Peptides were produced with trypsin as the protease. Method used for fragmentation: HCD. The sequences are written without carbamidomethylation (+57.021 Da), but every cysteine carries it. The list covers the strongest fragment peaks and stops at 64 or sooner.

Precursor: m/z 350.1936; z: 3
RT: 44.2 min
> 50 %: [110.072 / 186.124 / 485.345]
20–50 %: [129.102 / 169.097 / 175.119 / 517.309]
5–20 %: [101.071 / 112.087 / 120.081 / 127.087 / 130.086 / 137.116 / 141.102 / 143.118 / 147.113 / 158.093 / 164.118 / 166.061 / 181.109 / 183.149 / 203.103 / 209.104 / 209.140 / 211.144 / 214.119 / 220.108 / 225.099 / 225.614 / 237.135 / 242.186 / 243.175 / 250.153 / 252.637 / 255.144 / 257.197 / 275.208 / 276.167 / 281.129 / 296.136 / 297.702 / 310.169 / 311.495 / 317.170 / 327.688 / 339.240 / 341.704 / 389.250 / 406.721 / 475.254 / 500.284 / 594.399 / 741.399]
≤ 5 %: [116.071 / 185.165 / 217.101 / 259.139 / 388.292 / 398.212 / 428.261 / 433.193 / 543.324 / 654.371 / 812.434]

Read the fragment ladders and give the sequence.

Given a precursor m/z of 350.1936 and a charge of 3+, the neutral mass equals 1047.559 Da.

The y-ion series, read from the C-terminus, with a start of 19.018 (water plus a proton):
y1 175.119: +156.101 = R
y2 276.167: +101.048 = T
y3 389.250: +113.083 = L/I
y4 517.309: +128.059 = Q
y5 654.371: +137.062 = H
y6 741.399: +87.028 = S
y7 812.434: +71.035 = A
The whole peptide (MH+) lies 236.13 above the last y ion, matching possibly H + V (order not shown)

So far the sequence reads {236.13}ASHQLTR, with masses in place of the unread parts. L is written for L/I.

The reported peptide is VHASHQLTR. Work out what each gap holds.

236.13: VH, 236.127 by calculation
Total: 1047.557 Da calculated, 1047.559 Da from the precursor.

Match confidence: 99%
Peak assignments:
101.071,imm Q
110.072,imm H
112.087,imm R-NH3
158.093,y_1-NH3
175.119,y_1
181.109,int(HA-CO)
186.124,y_3-H2O 2+
209.104,int(HA)
209.140,a_2
225.099,int(SH)
237.135,b_2
250.153,y_4-H2O 2+
259.139,y_2-NH3
276.167,y_2
296.136,int(HAS)
317.170,y_8 3+
327.688,y_5 2+
389.250,y_3
398.212,y_7-NH3 2+
406.721,y_7 2+
433.193,int(HASH)
475.254,y_8 2+
500.284,y_4-NH3
517.309,y_4
654.371,y_5
741.399,y_6
812.434,y_7